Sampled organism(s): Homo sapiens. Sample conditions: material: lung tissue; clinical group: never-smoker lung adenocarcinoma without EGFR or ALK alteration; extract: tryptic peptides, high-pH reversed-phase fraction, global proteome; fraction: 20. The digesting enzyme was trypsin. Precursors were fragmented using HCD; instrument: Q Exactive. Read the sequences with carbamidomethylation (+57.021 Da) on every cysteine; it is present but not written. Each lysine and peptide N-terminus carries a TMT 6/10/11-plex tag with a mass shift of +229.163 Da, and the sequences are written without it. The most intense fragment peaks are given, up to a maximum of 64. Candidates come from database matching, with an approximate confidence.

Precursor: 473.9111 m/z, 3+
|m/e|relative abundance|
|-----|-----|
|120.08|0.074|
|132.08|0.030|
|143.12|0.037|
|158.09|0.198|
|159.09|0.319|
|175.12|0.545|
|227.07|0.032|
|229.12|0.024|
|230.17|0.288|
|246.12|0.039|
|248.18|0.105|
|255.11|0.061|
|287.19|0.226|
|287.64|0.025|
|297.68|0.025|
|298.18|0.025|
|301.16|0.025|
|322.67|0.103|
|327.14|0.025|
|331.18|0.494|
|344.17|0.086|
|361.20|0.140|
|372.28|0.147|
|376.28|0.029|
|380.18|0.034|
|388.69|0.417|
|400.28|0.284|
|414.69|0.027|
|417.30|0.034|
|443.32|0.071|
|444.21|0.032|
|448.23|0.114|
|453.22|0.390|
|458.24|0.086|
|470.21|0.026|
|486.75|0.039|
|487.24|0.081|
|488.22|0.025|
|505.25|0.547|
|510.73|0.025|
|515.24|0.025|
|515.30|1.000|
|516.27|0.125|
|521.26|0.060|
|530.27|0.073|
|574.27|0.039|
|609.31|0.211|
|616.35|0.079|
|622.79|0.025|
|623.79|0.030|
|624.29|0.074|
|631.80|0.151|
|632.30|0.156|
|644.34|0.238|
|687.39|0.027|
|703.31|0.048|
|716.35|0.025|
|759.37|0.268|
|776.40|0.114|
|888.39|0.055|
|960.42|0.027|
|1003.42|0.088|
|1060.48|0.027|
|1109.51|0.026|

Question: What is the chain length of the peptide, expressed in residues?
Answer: 10 residues long.

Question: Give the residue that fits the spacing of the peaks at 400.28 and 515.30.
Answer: The interval measures 115.02 and matches aspartate (D), residue mass 115.03.

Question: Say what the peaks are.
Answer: 158.09 [y1-NH3], 159.09 [immonium W], 175.12 [y1], 229.12 [int(LD)], 230.17 [whole tag], 287.19 [b1], 301.16 [int(RGS)], 322.67 [y5-NH3^2], 331.18 [y5^2], 344.17 [y2-NH3], 361.20 [y2], 372.28 [a2], 380.18 [y6-NH3^2], 388.69 [y6^2], 400.28 [b2], 444.21 [y7-H2O^2], 448.23 [y3], 453.22 [y7^2], 458.24 [b6^2], 486.75 [b7^2], 487.24 [y4-H2O], 488.22 [y4-NH3], 505.25 [y4], 510.73 [y8^2], 515.30 [b3], 521.26 [b8-H2O^2], 530.27 [b8^2], 616.35 [a4], 644.34 [b4], 759.37 [b5], 888.39 [y7-NH3], 1003.42 [y8-NH3]

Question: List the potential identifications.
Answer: GLDEDRGSWR - confident, 99%